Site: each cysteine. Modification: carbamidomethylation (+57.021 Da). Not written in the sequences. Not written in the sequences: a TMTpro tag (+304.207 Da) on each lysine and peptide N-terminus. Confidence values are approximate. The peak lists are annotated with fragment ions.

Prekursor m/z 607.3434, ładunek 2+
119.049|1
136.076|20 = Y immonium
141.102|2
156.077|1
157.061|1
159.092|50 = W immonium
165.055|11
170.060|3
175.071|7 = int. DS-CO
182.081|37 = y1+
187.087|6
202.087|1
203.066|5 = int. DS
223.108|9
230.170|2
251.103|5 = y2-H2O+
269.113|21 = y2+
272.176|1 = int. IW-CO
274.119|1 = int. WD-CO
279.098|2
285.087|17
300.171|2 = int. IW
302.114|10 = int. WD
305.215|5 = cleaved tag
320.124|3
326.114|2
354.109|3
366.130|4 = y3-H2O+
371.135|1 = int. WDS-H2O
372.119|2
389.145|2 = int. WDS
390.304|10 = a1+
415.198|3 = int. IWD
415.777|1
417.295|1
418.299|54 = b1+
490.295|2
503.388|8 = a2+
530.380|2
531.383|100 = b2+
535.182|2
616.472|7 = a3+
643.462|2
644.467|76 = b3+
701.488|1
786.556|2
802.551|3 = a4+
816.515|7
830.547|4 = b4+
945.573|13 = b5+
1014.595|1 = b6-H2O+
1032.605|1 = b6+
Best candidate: LIIWDSY [0.99]
Modified residues: only the fixed ones | Elemental formula: C53[13C]7H89N9[15N]2O15 | Monoisotopic mass: 1212.6715 Da | Precursor mass error: +0.6 ppm | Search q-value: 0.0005 | Observed mass: 1212.672 Da | Termini: one end was not made by the enzyme | Order not shown by the fragments: none

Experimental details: Source organism: Rattus norvegicus. Sample conditions: material: hippocampus; time: young adult (8 weeks old at start); tmt mix: ethanol gavage and water gavage rats; fraction: 11. Enzyme used for proteolysis: trypsin. The data come from Q Exactive HF.